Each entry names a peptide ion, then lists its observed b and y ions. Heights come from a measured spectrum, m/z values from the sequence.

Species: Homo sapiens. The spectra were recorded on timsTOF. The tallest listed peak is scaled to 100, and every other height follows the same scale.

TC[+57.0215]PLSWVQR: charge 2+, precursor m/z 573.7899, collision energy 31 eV
262.086|9 (b2+)
402.246|6 (y3+)
472.222|13 (b4+)
559.254|10 (b5+)
588.325|21 (y4+)
675.357|29 (y5+)
788.441|7 (y6+)
885.494|100 (y7+)
1045.525|11 (y8+)

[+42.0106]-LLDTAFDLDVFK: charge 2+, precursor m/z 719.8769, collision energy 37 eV
294.181|23 (y2+)
384.213|28 (b3+)
393.250|39 (y3+)
485.261|100 (b4+)
508.277|43 (y4+)
556.298|70 (b5+)
621.361|33 (y5+)
736.388|92 (y6+)
818.393|40 (b7+)
883.456|39 (y7+)
954.493|81 (y8+)
1055.541|36 (y9+)
1170.568|57 (y10+)
1283.652|39 (y11+)

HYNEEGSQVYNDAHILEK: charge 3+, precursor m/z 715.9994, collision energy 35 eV
301.130|26 (b2+)
337.132|60 (b5++)
355.713|63 (y6++)
365.643|62 (b6++)
389.239|27 (y3+)
409.159|45 (b7++)
415.172|42 (b3+)
473.188|47 (b8++)
502.324|20 (y4+)
522.723|45 (b9++)
544.215|45 (b4+)
551.780|77 (y9++)
601.314|10 (y10++)
639.382|44 (y5+)
665.344|29 (y11++)
673.258|34 (b5+)
710.420|54 (y6+)
730.279|70 (b6+)
737.370|24 (y13++)
817.311|43 (b7+)
822.837|60 (b14++)
825.446|29 (y7+)
879.379|40 (b15++)
923.434|56 (y16++)
935.921|29 (b16++)
939.489|100 (y8+)
945.370|59 (b8+)
1004.966|33 (y17++)
1044.438|42 (b9+)
1102.553|59 (y9+)
1207.501|21 (b10+)
1321.544|15 (b11+)
1507.608|26 (b13+)

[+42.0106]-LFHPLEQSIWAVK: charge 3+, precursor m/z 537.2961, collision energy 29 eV
308.694|23 (y5++)
454.237|27 (b7++)
497.753|18 (b8++)
537.282|21 (b4+)
537.303|100 (y9++)
554.295|17 (b9++)
616.382|82 (y5+)
994.499|8 (b8+)

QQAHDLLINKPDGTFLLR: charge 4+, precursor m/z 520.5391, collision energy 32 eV
288.203|24 (y2+)
347.169|25 (b6++)
401.287|44 (y3+)
459.756|11 (y8++)
460.253|19 (b8++)
465.220|15 (b4+)
523.803|39 (y9++)
548.355|48 (y4+)
580.247|8 (b5+)
580.825|17 (y10++)
581.322|25 (b10++)
637.367|16 (y11++)
649.403|20 (y5+)
693.331|14 (b6+)
693.909|16 (y12++)
706.425|83 (y6+)
715.873|11 (b13++)
806.416|22 (b7+)
807.964|12 (y14++)
821.452|30 (y7+)
876.494|11 (y15++)
918.504|100 (y8+)
919.500|29 (b8+)
1033.542|9 (b9+)
1046.599|16 (y9+)
1160.642|54 (y10+)
1161.637|18 (b10+)
1273.726|15 (y11+)

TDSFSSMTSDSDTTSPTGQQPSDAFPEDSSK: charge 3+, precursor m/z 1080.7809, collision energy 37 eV
234.145|58 (y2+)
436.204|20 (y4+)
538.214|26 (b5+)
590.262|52 (y11++)
654.291|51 (y12++)
662.299|100 (y6+)
746.831|38 (y14++)
756.287|29 (b7+)
809.368|32 (y7+)
845.881|24 (y16++)
857.335|29 (b8+)
889.397|53 (y17++)
990.445|37 (y19++)
1082.464|82 (y10+)
1179.516|12 (y11+)
1243.028|46 (y24++)
1307.575|20 (y12+)
1395.580|48 (y27++)
1463.548|24 (b14+)

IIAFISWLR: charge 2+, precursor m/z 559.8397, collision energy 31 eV
298.213|63 (b3+)
474.282|51 (y3+)
558.365|57 (b5+)
561.314|99 (y4+)
674.398|75 (y5+)
821.467|30 (y6+)
892.504|100 (y7+)
1005.588|48 (y8+)

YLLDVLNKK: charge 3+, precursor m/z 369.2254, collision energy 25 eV
275.208|35 (y2+)
277.155|55 (b2+)
301.205|20 (y5++)
415.261|100 (y7++)
502.335|24 (y4+)
505.266|33 (b4+)
601.403|63 (y5+)
716.430|72 (y6+)
717.418|44 (b6+)
829.514|26 (y7+)

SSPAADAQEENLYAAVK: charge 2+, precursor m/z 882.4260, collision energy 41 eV
317.218|55 (y3+)
388.255|35 (y4+)
414.198|34 (b5+)
529.225|29 (b6+)
728.321|25 (b8+)
857.364|22 (b9+)
907.488|100 (y8+)
986.406|37 (b10+)
1036.531|31 (y9+)
1164.589|38 (y10+)
1235.627|54 (y11+)
1350.654|35 (y12+)
1492.728|25 (y14+)

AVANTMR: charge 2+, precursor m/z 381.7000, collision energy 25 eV
306.159|30 (y2+)
407.207|22 (y3+)
521.250|52 (y4+)
592.287|100 (y5+)
691.356|26 (y6+)

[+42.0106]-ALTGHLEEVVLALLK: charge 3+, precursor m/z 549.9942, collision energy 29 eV
328.739|58 (y6++)
373.281|50 (y3+)
444.318|53 (y4+)
496.756|56 (b9++)
522.267|48 (b5+)
546.290|70 (b10++)
557.402|30 (y5+)
632.387|48 (y11++)
656.471|41 (y6+)
711.422|43 (y13++)
755.539|29 (y7+)
764.394|26 (b7+)
767.964|100 (y14++)
884.582|45 (y8+)
893.436|54 (b8+)
992.505|21 (b9+)
1013.624|61 (y9+)
1126.708|27 (y10+)
1275.694|31 (b12+)

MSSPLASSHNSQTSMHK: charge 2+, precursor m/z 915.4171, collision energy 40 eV
306.112|61 (b3+)
403.165|56 (b4+)
516.249|47 (b5+)
587.286|100 (b6+)
674.318|75 (b7+)
818.383|56 (y7+)
898.409|58 (b9+)
1156.516|78 (y10+)
1227.542|36 (b12+)
1243.548|64 (y11+)
1328.590|97 (b13+)

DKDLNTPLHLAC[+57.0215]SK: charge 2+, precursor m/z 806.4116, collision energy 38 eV
234.145|44 (y2+)
465.213|24 (y4+)
472.240|33 (b4+)
578.297|80 (y5+)
586.283|24 (b5+)
687.331|22 (b6+)
715.356|36 (y6+)
784.384|36 (b7+)
925.492|27 (y8+)
1026.540|57 (y9+)
1034.526|98 (b9+)
1140.583|100 (y10+)
1147.611|47 (b10+)
1368.694|50 (y12+)